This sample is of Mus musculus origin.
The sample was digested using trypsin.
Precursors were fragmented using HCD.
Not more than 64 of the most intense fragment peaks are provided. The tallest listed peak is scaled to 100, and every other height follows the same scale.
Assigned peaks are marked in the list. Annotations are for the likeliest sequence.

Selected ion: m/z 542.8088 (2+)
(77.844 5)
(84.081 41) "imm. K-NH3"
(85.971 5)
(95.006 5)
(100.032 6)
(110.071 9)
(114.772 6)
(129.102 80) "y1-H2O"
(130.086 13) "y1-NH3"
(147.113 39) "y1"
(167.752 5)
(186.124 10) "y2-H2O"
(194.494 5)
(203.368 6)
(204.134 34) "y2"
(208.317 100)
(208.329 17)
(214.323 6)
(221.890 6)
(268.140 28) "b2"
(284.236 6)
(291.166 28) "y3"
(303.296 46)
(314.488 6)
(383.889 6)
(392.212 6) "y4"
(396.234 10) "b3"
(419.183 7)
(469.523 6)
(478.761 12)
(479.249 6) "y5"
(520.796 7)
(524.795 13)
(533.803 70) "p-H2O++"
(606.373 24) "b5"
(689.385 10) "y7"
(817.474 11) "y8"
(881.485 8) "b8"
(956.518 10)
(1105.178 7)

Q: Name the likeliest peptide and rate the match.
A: [Gln->pyro-Glu]-QRKPLSTSGK
Estimated confidence: almost certain, 99%

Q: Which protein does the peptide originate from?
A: Bromodomain-containing protein 3 (Brd3, Q8K2F0), residues 642 to 651.

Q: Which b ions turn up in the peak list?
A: b2, b3, b5 and b8.

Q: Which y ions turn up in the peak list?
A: y1, y2, y3, y4, y5, y7 and y8.

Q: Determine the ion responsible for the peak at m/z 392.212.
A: That peak, m/z 392.212, is y4: the last 4 residues (TSGK), charge 1+.